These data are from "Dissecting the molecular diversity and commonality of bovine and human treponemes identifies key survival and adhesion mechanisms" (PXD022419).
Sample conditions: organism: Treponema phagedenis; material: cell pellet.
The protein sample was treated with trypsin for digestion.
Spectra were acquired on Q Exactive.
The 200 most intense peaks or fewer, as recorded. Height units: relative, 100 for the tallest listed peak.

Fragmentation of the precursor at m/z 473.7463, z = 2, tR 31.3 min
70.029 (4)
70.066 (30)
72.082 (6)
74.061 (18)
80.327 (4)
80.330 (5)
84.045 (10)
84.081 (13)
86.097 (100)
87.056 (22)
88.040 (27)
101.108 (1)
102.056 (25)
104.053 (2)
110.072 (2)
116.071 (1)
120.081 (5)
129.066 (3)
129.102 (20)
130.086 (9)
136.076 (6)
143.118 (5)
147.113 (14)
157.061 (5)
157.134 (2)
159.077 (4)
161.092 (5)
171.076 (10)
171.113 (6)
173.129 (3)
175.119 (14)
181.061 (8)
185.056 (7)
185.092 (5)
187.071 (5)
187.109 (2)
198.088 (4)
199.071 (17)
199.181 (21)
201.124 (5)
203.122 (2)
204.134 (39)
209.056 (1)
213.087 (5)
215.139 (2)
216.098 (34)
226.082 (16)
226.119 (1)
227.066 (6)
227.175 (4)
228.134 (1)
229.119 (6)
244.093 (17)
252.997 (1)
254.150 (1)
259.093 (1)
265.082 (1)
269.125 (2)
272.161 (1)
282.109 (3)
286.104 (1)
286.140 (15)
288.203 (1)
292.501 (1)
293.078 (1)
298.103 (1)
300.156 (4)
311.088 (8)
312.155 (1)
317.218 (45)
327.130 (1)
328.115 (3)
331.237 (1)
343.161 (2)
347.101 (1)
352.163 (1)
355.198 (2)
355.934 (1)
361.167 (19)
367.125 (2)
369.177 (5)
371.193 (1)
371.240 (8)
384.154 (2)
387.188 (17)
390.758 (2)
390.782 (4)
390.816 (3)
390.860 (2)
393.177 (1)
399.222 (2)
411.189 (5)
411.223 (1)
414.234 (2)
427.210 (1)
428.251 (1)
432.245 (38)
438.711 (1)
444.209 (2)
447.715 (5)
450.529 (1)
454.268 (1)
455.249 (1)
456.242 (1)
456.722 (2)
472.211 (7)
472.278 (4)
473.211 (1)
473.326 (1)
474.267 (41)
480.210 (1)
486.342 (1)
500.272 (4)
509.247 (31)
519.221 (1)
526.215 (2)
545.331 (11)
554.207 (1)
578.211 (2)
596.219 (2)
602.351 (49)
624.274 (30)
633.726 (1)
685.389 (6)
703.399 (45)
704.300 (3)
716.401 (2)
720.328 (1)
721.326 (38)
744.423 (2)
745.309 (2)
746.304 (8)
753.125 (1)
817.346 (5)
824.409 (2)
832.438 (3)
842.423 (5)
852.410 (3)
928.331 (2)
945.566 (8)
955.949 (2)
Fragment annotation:
- y1 +K, 147.113
- y2 +G, 204.134
- y3 +L, 317.218
- y4 +D, 432.245
- y5 +I, 545.331
- y6 +G, 602.351
- y7 +T, 703.399
- y8 +E, 832.438
- b2 +NE, 244.093
- y1-H2O, 129.102
- y1-NH3, 130.086
- y2-NH3, 187.109
- y4-H2O, 414.234
- y7-H2O, 685.389
- b2-H2O, 226.082
- b2-NH3, 227.066
- b3-H2O, 327.130
- b3-NH3, 328.115
- b4-H2O, 384.154
- a1, 87.056
- a2, 216.098
- int. GI-CO, 143.118
- int. TG, 159.077
- int. GI, 171.113
- int. ID-CO, 201.124
- int. ID, 229.119
- int. TGI-H2O, 254.150
- int. TGI, 272.161
- int. GID, 286.140
- int. TGID, 387.188
- int. GIDL, 399.222
- imm T, 74.061
- imm E-H2O, 84.045
- imm K-NH3, 84.081
- imm L/I, 86.097
- imm D, 88.040
- imm K, 101.108
- imm E, 102.056
Top hit: NETGIDLGK
Posterior probability: 99%
Could also be: none in contention
Chemical formula: C39H67N11O16 | Calculated mass: 945.4767 Da | Precursor mass error: +1.4 ppm | Share of listed intensity explained: 56% | Protein match: Chaperone protein DnaK (dnaK, A0A0B7GVT9) | Location: 240-248 | Precursor neutral mass: 945.478 Da | Residues whose order the peaks leave open: none